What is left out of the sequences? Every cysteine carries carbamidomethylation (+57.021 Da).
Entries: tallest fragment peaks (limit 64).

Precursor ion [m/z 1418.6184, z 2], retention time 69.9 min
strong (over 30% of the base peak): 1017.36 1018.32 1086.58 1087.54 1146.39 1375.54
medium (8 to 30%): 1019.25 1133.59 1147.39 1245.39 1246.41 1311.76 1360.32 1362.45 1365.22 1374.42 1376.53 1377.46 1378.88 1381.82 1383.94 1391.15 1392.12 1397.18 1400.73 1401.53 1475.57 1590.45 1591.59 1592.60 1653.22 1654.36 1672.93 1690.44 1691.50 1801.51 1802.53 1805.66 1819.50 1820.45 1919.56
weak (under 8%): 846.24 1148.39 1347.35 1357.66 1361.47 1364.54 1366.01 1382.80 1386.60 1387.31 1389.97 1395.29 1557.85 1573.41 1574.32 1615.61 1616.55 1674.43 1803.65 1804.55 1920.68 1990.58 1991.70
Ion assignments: [(1017.36, "y9"), (1146.39, "y10 +E"), (1245.39, "y11 +V"), (1374.42, "y12 +E"), (1475.57, "y13 +T"), (1590.45, "y14 +D"), (1919.56, "y17 +DTL"), (1990.58, "y18 +A"), (1375.54, "y25 2+"), (846.24, "b8"), (1246.41, "b12"), (1690.44, "b16"), (1819.50, "b17 +E"), (1801.51, "b17-H2O"), (1018.32, "y9 M+1"), (1147.39, "y10 M+1"), (1691.50, "b16 M+1"), (1802.53, "b17-H2O M+1"), (1820.45, "b17 M+1"), (1920.68, "y17 M+1"), (1991.70, "y18 M+1")]
Candidate peptides:
1. SDTDAENLADTLDTEVEPSSSSYFSR: 90%
Calculated mass: 2835.2206 Da
Mass error: +0.6 ppm
Residues whose order the peaks leave open: D2-L8, D10-L12, P18-R26

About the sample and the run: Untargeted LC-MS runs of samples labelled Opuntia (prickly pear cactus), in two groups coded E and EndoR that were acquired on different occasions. Proteolysis was carried out with trypsin. Spectra were acquired by CID fragmentation. Low-resolution MS/MS; allow 0.5 m/z on fragment masses.